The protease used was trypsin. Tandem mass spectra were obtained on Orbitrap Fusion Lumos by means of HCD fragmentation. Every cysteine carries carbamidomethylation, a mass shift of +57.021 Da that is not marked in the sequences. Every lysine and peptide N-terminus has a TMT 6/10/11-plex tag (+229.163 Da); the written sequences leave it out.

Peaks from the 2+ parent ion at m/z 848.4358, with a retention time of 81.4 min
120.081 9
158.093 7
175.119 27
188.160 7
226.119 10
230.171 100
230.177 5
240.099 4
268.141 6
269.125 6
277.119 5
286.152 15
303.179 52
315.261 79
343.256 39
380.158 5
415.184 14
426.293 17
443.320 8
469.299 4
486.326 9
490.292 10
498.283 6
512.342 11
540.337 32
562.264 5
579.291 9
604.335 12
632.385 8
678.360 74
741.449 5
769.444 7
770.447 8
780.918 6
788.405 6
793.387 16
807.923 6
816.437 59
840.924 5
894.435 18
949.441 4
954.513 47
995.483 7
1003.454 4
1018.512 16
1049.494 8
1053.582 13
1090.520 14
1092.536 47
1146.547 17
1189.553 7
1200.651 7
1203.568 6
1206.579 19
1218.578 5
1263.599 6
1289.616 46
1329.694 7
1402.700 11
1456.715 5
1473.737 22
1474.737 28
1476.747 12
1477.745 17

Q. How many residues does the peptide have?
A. Peptide length = 12 residues.

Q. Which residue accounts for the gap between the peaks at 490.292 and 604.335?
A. They sit 114.043 apart, and that matches asparagine (N) (residue mass 114.043).

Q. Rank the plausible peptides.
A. IM(+15.99)NPTTDVFEQR
Confidence: very strong

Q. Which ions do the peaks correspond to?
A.
120.081 Imm-F
158.093 y1-NH3
175.119 y1
230.171 tag ion
277.119 int. FE
286.152 y2-NH3
303.179 y2
315.261 a1
343.256 b1
415.184 int. PTTD
426.293 b2-CH4SO
490.292 b2
540.337 b3-CH4SO
562.264 y4-NH3
579.291 y4
604.335 b3
678.360 y5
793.387 y6
816.437 prec-CH4SO 2+
894.435 y7
954.513 b7-CH4SO
995.483 y8
1018.512 b7
1053.582 b8-CH4SO
1092.536 y9
1189.553 y10-NH3
1200.651 b9-CH4SO
1206.579 y10
1289.616 y11-CH4SO
1329.694 b10-CH4SO

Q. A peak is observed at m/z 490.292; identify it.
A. The ion b2 accounts for m/z 490.292: the first 2 residues (IM), charge 1+.

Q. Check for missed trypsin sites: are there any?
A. None were missed.

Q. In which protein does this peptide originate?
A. O-acetylhomoserine/O-acetylserine sulfhydrylase (Dhaf_1146, B8G0Z0), residues 60 to 71.

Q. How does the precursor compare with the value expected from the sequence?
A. The expected m/z is 848.4323, making the error +4.1 ppm.